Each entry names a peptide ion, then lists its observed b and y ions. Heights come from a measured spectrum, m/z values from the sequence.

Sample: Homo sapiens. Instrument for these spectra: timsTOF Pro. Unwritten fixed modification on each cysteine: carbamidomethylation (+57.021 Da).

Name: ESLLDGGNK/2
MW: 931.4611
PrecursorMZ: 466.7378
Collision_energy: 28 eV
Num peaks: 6
261.156 30 y_2+
375.199 26 y_4+
490.226 34 y_5+
603.310 100 y_6+
716.394 18 y_7+
803.426 7 y_8+

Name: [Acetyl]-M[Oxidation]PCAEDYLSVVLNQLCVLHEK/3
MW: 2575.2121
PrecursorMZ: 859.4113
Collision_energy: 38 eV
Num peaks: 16
276.155 45 y_2+
413.214 37 y_3+
526.298 52 y_4+
570.795 43 y_9++
625.367 73 y_5+
627.337 45 y_10++
676.871 100 y_11++
769.922 4 y_13++
785.397 18 y_6+
898.482 89 y_7+
1026.540 31 y_8+
1030.030 64 y_17++
1140.583 20 y_9+
1253.667 40 y_10+
1352.735 4 y_11+
1538.836 5 y_13+

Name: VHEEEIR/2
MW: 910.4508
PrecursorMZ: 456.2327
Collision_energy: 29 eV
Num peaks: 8
237.135 37 b_2+
288.203 29 y_2+
366.177 25 b_3+
417.246 29 y_3+
495.220 22 b_4+
546.288 28 y_4+
675.331 100 y_5+
812.390 15 y_6+

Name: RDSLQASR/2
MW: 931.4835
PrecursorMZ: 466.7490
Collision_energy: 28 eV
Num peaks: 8
262.151 18 y_2+
272.135 14 b_2+
359.167 18 b_3+
472.251 10 b_4+
574.331 11 y_5+
600.310 7 b_5+
661.363 100 y_6+
671.347 8 b_6+

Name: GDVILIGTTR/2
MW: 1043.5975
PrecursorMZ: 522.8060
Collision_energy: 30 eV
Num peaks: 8
272.124 29 b_3+
377.214 12 y_3+
385.208 13 b_4+
434.236 44 y_4+
547.320 57 y_5+
660.404 100 y_6+
769.445 13 b_8+
773.488 24 y_7+

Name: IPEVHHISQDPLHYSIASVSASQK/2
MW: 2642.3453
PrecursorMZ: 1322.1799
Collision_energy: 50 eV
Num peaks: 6
520.273 100 y_5+
706.373 80 y_7+
713.373 78 b_6+
977.526 65 y_10+
1140.589 64 y_11+
1156.575 44 b_10+

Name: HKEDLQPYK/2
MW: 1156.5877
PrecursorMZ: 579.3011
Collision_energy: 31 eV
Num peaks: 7
395.204 96 b_3+
407.229 92 y_3+
623.315 91 b_5+
648.372 19 y_5+
751.373 100 b_6+
892.441 51 y_7+
1020.536 79 y_8+

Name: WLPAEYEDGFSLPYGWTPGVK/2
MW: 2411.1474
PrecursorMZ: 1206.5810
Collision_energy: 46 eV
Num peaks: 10
501.303 75 y_5+
597.303 100 b_5+
744.404 72 y_7+
907.467 58 y_8+
1004.520 74 y_9+
1061.457 56 b_9+
1117.604 8 y_10+
1204.636 93 y_11+
1208.526 79 b_10+
1408.726 52 y_13+

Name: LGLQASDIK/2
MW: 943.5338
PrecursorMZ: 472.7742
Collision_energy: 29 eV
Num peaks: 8
260.197 39 y_2+
375.224 100 y_3+
462.256 80 y_4+
533.293 53 y_5+
661.352 88 y_6+
685.352 49 b_7+
774.436 32 y_7+
831.457 36 y_8+

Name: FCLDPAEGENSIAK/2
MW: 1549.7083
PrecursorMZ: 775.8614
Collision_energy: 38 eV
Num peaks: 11
308.106 87 b_2+
421.190 77 b_3+
532.309 59 y_5+
536.217 46 b_4+
661.352 72 y_6+
718.373 87 y_7+
847.416 100 y_8+
918.453 81 y_9+
1015.505 58 y_10+
1130.532 33 y_11+
1243.616 48 y_12+

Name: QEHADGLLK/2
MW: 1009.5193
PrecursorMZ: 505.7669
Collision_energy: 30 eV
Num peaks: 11
260.197 52 y_2+
395.167 57 b_3+
430.302 100 y_4+
466.204 51 b_4+
545.329 19 y_5+
616.366 67 y_6+
638.253 42 b_6+
751.337 28 b_7+
753.425 70 y_7+
864.421 35 b_8+
882.468 86 y_8+

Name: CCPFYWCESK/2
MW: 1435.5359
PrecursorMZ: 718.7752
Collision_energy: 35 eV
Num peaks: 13
234.145 30 y_2+
321.069 48 b_2+
363.187 13 y_3+
418.121 15 b_3+
523.218 78 y_4+
565.190 33 b_4+
709.297 51 y_5+
728.253 22 b_5+
872.361 35 y_6+
914.332 30 b_6+
1019.429 17 y_7+
1116.482 100 y_8+
1290.438 12 b_9+

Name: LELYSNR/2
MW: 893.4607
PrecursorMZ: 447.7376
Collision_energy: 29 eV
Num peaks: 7
243.134 16 b_2+
289.162 9 y_2+
356.218 11 b_3+
376.194 11 y_3+
539.257 81 y_4+
652.341 100 y_5+
781.384 64 y_6+

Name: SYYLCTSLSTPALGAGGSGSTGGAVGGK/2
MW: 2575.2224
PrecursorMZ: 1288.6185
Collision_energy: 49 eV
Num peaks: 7
414.166 87 b_3+
687.281 38 b_5+
788.328 100 b_6+
790.405 33 y_10+
875.360 8 b_7+
1119.539 36 y_15+
1400.713 60 y_18+